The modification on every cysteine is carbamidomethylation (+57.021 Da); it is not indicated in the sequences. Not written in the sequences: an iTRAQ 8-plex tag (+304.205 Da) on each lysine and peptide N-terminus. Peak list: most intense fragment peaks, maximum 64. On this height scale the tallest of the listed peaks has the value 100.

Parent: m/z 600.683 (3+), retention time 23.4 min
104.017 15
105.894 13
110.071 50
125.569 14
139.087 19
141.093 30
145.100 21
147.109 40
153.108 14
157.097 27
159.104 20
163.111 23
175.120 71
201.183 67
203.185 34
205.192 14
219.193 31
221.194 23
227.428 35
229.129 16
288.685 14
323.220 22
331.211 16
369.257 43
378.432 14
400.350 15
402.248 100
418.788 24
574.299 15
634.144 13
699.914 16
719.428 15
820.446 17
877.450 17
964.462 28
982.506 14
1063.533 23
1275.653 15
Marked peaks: 402.25 [y4+] | 175.12 [y1+] | 369.26 [b1++] | 964.46 [y10+] | 418.79 [b2++] | 1063.53 [y11+] | 877.45 [y9+] | 699.91 [b8++] | 229.13 [y2-NH3+] | 574.30 [y6+]
Best candidate: KVSTTTGDGVAR (99%)
Mods: only the fixed ones | Formula: C62[13C]14H134N22[15N]2O25 | Explained intensity: 36%

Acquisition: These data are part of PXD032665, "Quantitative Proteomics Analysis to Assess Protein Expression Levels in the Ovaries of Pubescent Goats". The sample was taken from Capra hircus. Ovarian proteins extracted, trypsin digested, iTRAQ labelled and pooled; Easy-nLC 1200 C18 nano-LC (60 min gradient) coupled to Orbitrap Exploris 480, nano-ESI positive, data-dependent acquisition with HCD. Sample conditions: strain: Anhui white goat; material: ovary; itraq mix: prepubertal and pubertal ovaries. The proteins were cleaved with trypsin.